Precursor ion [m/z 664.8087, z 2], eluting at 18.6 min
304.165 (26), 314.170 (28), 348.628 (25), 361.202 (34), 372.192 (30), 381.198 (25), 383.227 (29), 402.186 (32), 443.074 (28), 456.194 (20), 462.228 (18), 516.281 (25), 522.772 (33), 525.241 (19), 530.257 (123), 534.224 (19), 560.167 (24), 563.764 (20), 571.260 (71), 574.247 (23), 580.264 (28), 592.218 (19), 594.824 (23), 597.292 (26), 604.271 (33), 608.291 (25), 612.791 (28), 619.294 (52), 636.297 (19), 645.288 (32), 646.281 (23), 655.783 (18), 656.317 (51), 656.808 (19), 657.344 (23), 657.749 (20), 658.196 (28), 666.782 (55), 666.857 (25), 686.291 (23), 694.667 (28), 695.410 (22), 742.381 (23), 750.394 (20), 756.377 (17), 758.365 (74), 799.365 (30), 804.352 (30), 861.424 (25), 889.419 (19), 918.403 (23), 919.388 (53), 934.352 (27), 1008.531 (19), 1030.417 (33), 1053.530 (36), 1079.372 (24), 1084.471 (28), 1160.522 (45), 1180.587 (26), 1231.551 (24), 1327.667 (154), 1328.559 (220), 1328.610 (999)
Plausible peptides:
1) PALEC(cam)IDPEER (90%)
PTMs: carbamidomethylation on C5
Molecular formula: C55H89N15O21S
Bond coverage: 7 of 10
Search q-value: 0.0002
Protein's organism: Akkermansia muciniphila
Observed mass: 1327.603 Da
Specificity: one end was not made by the enzyme
Fragment matches: y2 (304.165), y4 (530.257), b5 (571.260), y5 (645.288), y6 (758.365), b7 (799.365), y7 (918.403), y8-NH3 (1030.417), y9 (1160.522), y10 (1231.551), precursor (1328.610)

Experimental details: Species: Akkermansia muciniphila ATCC BAA-835. Recorded for this sample: strain: ATCC BAA-835; treatment: monoculture; medium: BHI base medium; material: cell pellet; time: 24 h. Digestion enzyme: trypsin. Spectrometer: timsTOF Pro.